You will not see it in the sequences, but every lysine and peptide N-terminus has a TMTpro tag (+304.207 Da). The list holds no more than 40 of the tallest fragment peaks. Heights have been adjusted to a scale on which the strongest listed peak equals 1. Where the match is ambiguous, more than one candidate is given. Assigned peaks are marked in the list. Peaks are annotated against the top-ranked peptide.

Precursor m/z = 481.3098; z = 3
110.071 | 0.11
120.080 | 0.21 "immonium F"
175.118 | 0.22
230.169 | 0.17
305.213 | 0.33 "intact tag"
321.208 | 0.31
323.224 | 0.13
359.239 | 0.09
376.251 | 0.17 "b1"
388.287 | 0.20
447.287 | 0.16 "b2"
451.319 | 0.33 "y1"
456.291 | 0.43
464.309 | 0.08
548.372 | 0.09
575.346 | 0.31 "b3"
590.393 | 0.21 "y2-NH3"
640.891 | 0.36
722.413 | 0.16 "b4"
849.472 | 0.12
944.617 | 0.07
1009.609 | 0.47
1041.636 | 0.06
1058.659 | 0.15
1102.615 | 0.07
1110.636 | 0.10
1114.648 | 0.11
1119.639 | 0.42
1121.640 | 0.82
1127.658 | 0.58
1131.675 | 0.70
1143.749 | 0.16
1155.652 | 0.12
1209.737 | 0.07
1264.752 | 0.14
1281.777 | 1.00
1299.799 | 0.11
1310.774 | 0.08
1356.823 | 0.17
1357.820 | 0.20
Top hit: AAQFLRK
Confidence: high, 95%
Calculated monoisotopic mass: 1440.9062 Da
Precursor mass error: +0.9 ppm
Explained intensity: 19%
Cleavages seen: 5 of 6
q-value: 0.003
Order taken from the database: L5-R6

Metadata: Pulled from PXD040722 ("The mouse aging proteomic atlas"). This sample is of Mus musculus origin. Cleaved with trypsin. Instrument: Orbitrap Fusion Lumos.